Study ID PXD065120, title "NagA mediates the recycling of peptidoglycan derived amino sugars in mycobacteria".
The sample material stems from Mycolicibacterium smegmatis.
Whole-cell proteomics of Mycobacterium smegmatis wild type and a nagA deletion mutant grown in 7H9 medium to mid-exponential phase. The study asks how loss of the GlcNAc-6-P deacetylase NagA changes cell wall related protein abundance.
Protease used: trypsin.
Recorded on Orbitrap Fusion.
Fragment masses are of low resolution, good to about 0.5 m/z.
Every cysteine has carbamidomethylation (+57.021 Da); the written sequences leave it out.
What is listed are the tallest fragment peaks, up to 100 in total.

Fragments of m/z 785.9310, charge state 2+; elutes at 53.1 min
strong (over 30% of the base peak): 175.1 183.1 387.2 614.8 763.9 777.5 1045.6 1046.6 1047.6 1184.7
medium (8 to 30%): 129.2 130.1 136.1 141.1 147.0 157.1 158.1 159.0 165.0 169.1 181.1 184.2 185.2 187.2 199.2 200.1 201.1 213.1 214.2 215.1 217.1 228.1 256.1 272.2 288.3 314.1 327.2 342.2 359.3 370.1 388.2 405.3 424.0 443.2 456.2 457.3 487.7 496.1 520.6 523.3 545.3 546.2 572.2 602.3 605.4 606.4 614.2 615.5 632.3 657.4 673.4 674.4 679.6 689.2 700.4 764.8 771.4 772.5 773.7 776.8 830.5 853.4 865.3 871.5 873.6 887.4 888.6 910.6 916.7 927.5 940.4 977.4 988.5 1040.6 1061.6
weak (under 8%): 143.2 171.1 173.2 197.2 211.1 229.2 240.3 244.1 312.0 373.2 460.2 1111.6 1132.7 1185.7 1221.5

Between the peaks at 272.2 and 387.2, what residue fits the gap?
The spacing comes out at 115.0. That corresponds to aspartate (D), residue mass 115.0.

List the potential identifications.
RDDTVLVQLATPSR
Certainty: 99%

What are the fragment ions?
129.2 = a1 | 157.1 = y1-H2O | 175.1 = y1 | 272.2 = b2 | 342.2 = y3-NH3 | 359.3 = y3 | 370.1 = b3-NH3 | 387.2 = b3 | 388.2 = b3+i | 443.2 = y4-NH3 | 700.4 = b6 | 772.5 = y7 | 871.5 = y8 | 927.5 = b8 | 1040.6 = b9 | 1111.6 = b10 | 1184.7 = y11 | 1185.7 = y11+i

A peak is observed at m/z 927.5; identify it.
At m/z 927.5 the ion is b8, which denotes the first 8 residues (RDDTVLVQ), charge 1+.